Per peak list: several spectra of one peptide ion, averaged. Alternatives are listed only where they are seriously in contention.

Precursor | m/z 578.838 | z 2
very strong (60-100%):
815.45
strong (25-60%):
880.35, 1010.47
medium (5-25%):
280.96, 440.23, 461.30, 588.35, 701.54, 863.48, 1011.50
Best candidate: TQINLNNVLK (0.60)
Peaks accounted for: b4-NH3 (440.23) | b8-NH3 (880.35) | b9 (1010.47) | b9 13C (1011.50)

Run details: Species of origin: Plasmodium falciparum. MS2 fragmentation method: CID. Expect fragment mass errors of up to 0.5 m/z.